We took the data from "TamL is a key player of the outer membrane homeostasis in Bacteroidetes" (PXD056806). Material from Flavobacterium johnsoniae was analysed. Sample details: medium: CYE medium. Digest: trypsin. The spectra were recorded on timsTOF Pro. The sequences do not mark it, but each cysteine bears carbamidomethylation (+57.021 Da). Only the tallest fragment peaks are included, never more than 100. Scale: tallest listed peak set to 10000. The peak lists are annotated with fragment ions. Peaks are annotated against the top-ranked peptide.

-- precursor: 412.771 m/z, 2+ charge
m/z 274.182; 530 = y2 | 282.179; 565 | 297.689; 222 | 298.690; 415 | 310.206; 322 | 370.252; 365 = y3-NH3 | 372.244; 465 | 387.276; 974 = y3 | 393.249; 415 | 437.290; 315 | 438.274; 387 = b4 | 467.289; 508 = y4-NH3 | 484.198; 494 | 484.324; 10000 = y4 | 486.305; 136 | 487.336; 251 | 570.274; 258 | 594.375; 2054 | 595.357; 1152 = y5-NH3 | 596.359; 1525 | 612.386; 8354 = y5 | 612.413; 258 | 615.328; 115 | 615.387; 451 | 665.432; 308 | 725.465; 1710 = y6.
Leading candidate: VIQPLVR (confidence 99%)
Matched intensity: 74%; Cleavages seen: 5 of 6; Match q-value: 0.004; Species: Flavobacterium johnsoniae; Neutral mass: 823.527 Da